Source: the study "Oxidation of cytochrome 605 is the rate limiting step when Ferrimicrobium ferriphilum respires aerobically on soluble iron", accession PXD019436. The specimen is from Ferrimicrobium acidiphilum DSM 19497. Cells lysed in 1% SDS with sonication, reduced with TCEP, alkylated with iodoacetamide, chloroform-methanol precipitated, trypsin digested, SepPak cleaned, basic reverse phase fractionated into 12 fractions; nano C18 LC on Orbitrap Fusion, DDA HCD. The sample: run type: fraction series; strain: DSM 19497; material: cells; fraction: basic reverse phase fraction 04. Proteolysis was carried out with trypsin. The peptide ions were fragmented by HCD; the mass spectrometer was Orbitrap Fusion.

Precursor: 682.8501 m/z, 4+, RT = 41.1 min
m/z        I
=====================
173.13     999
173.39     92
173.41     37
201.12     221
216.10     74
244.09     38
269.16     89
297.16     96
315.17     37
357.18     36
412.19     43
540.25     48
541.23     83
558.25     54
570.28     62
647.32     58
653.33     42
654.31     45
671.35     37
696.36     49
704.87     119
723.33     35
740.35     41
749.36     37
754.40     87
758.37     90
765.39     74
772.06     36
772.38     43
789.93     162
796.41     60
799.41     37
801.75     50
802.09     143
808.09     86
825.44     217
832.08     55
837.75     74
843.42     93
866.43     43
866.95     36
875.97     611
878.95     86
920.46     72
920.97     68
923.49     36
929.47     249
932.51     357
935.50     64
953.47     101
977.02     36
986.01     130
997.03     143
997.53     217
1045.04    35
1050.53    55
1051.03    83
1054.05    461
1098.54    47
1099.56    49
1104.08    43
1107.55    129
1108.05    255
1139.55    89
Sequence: SIGGTVNEITAAVC(cam)VLTH(ox)NKPGSVC(cam)K 0.20; SIGGTVNEITAAVC(cam)VLTHNKP(ox)GSVC(cam)K 0.15
The site of the modification is ambiguous.
Neutral mass: 2727.371 Da
Fragment ions, taking the likeliest candidate:
mz,ion
647.32,y6
297.16,y8^3
843.42,y15^2
878.95,y16^2
929.47,y17^2
986.01,y18^2
1050.53,y19^2
1107.55,y20^2
201.12,b2
315.17,b4
758.37,b8
920.46,b18^2
808.09,b24^3
749.36,y13-H2O^2
799.41,y14-NH3^2
920.97,y17-NH3^2
977.02,y18-H2O^2
1098.54,y20-H2O^2
740.35,b8-H2O
173.13,a2
216.10,internal-GGT
357.18,internal-NEI
1051.03,y19^2 isotope
1108.05,y20^2 isotope